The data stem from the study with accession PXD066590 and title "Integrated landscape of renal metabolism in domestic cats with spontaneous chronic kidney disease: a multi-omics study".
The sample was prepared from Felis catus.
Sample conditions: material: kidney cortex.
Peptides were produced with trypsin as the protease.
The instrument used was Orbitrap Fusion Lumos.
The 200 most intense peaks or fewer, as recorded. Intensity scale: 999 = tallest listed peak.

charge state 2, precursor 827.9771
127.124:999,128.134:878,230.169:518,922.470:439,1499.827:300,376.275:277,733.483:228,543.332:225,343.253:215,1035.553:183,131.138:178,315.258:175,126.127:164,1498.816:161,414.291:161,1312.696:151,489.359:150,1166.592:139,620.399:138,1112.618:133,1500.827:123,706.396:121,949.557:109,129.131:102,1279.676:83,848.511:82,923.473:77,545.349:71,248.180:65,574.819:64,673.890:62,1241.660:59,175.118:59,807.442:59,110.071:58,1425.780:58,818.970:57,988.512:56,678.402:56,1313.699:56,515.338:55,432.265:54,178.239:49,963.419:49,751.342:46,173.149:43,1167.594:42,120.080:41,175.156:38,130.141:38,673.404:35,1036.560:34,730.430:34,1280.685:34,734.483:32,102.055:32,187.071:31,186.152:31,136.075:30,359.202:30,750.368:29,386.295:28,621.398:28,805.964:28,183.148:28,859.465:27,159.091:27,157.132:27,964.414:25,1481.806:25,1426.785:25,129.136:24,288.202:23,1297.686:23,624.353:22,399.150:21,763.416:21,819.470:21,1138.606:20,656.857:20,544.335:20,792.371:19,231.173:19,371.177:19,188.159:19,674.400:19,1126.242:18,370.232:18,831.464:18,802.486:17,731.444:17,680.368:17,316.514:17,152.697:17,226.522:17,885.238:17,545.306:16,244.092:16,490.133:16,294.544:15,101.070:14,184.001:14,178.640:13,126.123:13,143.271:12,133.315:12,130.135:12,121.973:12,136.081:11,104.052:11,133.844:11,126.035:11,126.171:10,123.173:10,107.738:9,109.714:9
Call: [+229.1629]-LAEYTDLMLK[+229.1629], probability 0.99
Modified residues: a TMT 6/10/11-plex tag on the N-terminus and a TMT 6/10/11-plex tag on K10
Formula: C70[13C]8H129N13[15N]2O21S
Precursor error: -1.3 ppm
Explained intensity: 74%
Cleavages seen: 9 of 9
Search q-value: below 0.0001
Species: Felis catus
Observed mass: 1653.940 Da
Order not fixed by the main ion series: none
Annotated peaks: 102.055 = imm E; 104.052 = imm M; 126.123 = tag reporter; 126.127 = tag reporter; 127.124 = tag reporter; 128.134 = tag reporter; 129.131 = tag reporter; 129.136 = tag reporter; 130.135 = tag reporter; 130.141 = tag reporter; 131.138 = tag reporter; 136.075 = imm Y; 230.169 = intact tag; 231.173 = intact tag 13C; 315.258 = a1; 343.253 = b1; 376.275 = y1; 386.295 = a2; 414.291 = b2; 489.359 = y2; 515.338 = a3; 543.332 = b3; 544.335 = b3 13C; 620.399 = y3; 621.398 = y3 13C; 656.857 = y9(2+); 678.402 = a4; 706.396 = b4; 733.483 = y4; 734.483 = y4 13C; 807.442 = b5; 818.970 = precursor-18(2+); 819.470 = precursor-18(2+) 13C; 848.511 = y5; 922.470 = b6; 923.473 = b6 13C; 949.557 = y6; 1035.553 = b7; 1036.560 = b7 13C; 1112.618 = y7; 1138.606 = a8; 1166.592 = b8; 1167.594 = b8 13C; 1241.660 = y8; 1279.676 = b9; 1280.685 = b9 13C; 1312.696 = y9; 1313.699 = y9 13C